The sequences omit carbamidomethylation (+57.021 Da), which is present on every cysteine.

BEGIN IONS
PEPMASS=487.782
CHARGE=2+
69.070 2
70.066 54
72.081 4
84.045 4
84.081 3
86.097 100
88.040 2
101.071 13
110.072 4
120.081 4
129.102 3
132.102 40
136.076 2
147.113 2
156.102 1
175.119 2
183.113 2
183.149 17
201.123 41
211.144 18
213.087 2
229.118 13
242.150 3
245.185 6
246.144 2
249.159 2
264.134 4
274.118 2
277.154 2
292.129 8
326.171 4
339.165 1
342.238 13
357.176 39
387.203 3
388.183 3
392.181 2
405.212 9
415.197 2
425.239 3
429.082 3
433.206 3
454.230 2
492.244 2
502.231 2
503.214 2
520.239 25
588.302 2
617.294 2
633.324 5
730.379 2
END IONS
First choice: DIQYLPLI
P(correct): 99%
Competing matches: nothing close
Modified residues: none | Chemical formula: C47H75N9O13 | Monoisotopic mass: 973.5484 Da | Bonds covered: 6 of 7 | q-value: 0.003 | Residues the ladder does not order: D1-I2
Fragment matches:
70.066 imm P
84.045 imm Q-NH3
86.097 imm L/I
88.040 a1
101.071 imm Q
132.102 y1
136.076 imm Y
183.149 int. LP-CO
201.123 a2
211.144 int. LP
229.118 b2
242.150 int. IQ
245.185 y2
249.159 int. YL-CO
264.134 int. QY-CO
277.154 int. YL
292.129 int. QY
339.165 b3-H2O
342.238 y3
357.176 b3
405.212 int. IQY
492.244 a4
502.231 b4-H2O
503.214 b4-NH3
520.239 b4
633.324 b5
730.379 b6

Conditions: Protease: trypsin.